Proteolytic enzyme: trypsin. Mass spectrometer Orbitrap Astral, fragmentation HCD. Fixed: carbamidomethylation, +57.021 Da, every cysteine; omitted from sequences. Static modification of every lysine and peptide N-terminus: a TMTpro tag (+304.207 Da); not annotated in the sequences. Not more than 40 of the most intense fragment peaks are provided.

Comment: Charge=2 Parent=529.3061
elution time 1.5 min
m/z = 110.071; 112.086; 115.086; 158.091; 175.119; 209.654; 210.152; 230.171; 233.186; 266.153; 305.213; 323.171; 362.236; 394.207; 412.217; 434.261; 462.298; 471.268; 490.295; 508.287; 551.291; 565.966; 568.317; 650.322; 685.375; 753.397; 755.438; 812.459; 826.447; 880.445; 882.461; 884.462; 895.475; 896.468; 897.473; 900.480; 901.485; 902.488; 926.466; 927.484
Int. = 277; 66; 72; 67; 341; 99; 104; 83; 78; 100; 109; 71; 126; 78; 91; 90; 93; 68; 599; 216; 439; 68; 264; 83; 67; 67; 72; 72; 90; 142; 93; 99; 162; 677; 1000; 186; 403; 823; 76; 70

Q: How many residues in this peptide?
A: It has 8 residues.

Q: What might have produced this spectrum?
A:
#1 GQPPAGAR (prob. 99%)

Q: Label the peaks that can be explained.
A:
- 175.119: y1
- 471.268: y5
- 568.317: y6
- 362.236: b1
- 490.295: b2
- 755.438: b5
- 812.459: b6
- 158.091: y1-NH3
- 551.291: y6-NH3
- 462.298: a2
- 323.171: internal QPP
- 394.207: internal QPPA
- 112.086: imm R-NH3
- 305.213: intact tag